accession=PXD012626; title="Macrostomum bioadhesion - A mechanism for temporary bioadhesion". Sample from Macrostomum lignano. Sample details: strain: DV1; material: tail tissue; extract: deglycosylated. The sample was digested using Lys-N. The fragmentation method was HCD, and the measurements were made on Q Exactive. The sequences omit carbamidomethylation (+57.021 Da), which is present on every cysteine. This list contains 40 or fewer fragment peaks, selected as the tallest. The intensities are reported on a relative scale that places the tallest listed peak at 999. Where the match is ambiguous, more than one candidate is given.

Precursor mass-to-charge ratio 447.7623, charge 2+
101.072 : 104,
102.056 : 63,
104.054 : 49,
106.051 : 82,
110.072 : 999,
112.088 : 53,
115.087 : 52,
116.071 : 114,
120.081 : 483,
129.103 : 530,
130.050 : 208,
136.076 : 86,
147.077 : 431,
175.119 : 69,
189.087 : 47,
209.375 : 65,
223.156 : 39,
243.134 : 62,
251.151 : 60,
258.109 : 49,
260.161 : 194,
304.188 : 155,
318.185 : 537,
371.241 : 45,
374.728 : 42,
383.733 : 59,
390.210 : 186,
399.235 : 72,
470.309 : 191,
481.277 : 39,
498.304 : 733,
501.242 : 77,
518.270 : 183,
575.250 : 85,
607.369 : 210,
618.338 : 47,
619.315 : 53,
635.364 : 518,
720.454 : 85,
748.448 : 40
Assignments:
ion	m/z
y1 +Q	147.077
y2 +I	260.161
b3 +REI	399.235
b4 +V	498.304
b5 +H	635.364
b5^2+	318.185
b6 +I	748.448
b6^2+	374.728
y1-17	130.050
y2-17	243.134
b4-17	481.277
b5-17	618.338
a3	371.241
a4	470.309
a5	607.369
a6	720.454
internal-HI-28	223.156
internal-HI	251.151
immonium Q	101.072
immonium E	102.056
immonium H	110.072
immonium R-17	112.088
Top candidate: REIVHIQ
Confidence: 0.50
Competing matches: REIVHLQ [0.50]
I/L variants: identical fragment masses.
Neutral mass: 893.510 Da